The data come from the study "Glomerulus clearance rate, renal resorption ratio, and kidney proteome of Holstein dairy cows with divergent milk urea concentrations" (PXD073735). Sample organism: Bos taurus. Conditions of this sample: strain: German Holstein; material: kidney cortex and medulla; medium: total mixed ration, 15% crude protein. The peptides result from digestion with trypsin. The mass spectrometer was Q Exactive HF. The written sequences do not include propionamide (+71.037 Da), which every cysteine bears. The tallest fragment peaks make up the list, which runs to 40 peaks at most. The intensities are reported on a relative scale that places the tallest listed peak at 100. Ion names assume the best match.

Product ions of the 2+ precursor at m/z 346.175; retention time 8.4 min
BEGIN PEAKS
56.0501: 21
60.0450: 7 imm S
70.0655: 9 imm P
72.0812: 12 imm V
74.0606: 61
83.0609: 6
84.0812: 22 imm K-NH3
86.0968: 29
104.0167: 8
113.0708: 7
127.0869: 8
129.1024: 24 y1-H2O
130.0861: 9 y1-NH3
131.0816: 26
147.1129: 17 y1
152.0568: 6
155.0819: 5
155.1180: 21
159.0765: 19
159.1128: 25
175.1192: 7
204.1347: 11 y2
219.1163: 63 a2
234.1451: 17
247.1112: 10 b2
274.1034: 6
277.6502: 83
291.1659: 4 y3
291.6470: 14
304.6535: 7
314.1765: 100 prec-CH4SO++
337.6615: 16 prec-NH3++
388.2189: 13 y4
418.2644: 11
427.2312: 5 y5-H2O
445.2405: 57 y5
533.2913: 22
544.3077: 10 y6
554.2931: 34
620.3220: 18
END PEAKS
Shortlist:
* M[+15.9949]VGPSGK - 99%
Modifications: oxidation on M1; Monoisotopic mass: 690.3371 Da; Explained intensity: 46%; Backbone bonds with an ion: 6 of 6; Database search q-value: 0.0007; Source protein: Protein-L-isoaspartate(D-aspartate) O-methyltransferase (PCMT1, P15246); Location: 99-105; Organism: Bos taurus; Observed mass: 690.335 Da; Order taken from the database: none